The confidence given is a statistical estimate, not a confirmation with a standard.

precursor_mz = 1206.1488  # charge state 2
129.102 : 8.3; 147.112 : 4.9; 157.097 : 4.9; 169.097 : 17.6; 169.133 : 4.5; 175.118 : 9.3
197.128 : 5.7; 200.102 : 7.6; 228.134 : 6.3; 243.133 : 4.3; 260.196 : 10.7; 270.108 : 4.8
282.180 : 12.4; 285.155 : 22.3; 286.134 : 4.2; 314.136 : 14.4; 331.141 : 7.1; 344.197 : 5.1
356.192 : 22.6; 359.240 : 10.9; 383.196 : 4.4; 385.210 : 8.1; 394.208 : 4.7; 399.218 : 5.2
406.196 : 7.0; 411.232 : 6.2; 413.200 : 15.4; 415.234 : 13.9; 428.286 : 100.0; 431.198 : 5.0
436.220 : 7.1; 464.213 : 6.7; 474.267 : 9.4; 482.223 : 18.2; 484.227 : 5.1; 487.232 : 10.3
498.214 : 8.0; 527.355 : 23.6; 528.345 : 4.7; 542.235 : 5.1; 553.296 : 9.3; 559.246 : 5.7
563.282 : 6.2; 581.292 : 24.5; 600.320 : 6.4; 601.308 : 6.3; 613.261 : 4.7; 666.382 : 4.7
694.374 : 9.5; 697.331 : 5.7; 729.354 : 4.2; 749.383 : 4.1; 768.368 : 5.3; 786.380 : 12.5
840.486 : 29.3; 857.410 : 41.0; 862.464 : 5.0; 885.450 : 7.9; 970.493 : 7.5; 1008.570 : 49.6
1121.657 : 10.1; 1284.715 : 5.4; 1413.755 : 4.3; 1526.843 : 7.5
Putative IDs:
1. GVQAMLDAVIEYLPAPTDVPAIK 99%
Bond coverage: 16 of 22; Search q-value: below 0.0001; Protein: Elongation factor G (fusA, B4EYV7); Measured neutral mass: 2410.283 Da
Fragment matches:
- 129.102: a2
- 147.112: y1
- 157.097: b2
- 169.097: internal-PA
- 169.133: internal-VP-CO
- 197.128: internal-VP
- 200.102: internal-QA
- 228.134: internal-VQ
- 243.133: internal-IE
- 260.196: y2
- 282.180: internal-LPA
- 285.155: b3
- 314.136: internal-PTD
- 331.141: internal-QAM
- 356.192: b4
- 406.196: internal-IEY
- 413.200: internal-PTDV
- 428.286: y4
- 431.198: internal-AMLD
- 482.223: internal-PAPTD
- 487.232: b5
- 527.355: y5
- 581.292: internal-PAPTDV
- 600.320: b6
- 697.331: b7-H2O
- 768.368: b8-H2O
- 786.380: b8
- 840.486: y8
- 885.450: b9
- 1008.570: y10
- 1121.657: y11
- 1284.715: y12
- 1413.755: y13
- 1526.843: y14
Another precursor seems to contribute: EANNLGIPVFAIVDTNSDPDGIDYIIPGNDDAIR, charge 3, m/z 1205.26; its peaks: y1 175.118, y3 359.240, y4 474.267, y8 857.410, y9 970.493

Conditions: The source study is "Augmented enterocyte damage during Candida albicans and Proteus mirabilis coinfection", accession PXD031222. The study covers Candida albicans and Proteus mirabilis HI4320. Sample details: strain: HI4320; medium: KBM cell culture medium; treatment: none (unconditioned medium); time: 5 h. Cleavage enzyme: trypsin. Instrument | Q Exactive HF.